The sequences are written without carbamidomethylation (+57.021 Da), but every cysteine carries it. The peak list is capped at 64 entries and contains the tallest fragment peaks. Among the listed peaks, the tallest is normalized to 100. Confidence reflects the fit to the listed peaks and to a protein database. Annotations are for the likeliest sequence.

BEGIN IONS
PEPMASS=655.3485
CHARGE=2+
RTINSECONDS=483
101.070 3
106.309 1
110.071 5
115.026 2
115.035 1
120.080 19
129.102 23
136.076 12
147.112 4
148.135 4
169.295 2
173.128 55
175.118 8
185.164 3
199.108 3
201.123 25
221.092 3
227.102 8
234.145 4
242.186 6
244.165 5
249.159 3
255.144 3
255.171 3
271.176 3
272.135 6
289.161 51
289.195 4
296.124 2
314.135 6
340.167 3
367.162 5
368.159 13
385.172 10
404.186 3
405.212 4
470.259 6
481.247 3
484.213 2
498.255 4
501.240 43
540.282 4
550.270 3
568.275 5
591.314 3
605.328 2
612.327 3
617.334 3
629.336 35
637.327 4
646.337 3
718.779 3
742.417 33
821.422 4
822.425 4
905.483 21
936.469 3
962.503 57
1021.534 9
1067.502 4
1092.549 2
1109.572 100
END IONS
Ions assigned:
175.118	y1+
289.161	y2+
404.186	y3+
501.240	y4+
629.336	y5+
742.417	y6+
905.483	y7+
962.503	y8+
1109.572	y9+
201.123	b2+
405.212	b4+
568.275	b5+
1021.534	b9+
272.135	y2-NH3+
484.213	y4-NH3+
1092.549	y9-NH3+
550.270	b5-H2O+
173.128	a2+
540.282	a5+
646.337	p-H2O++
221.092	int(GY)
242.186	int(LK)
368.159	int(FGY)
120.080	immonium F
136.076	immonium Y
Candidates:
#1 TVFGYLKPDNR	0.99
Modified residues: none; Theoretical neutral mass: 1308.6826 Da; Cleavages seen: 9 of 10; Measured neutral mass: 1308.682 Da; Order taken from the database: T1-V2

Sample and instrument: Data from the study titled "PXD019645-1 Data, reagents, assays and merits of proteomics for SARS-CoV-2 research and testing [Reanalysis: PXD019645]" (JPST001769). The proteins underwent trypsin digestion. Mass spectrometer: Orbitrap Fusion Lumos.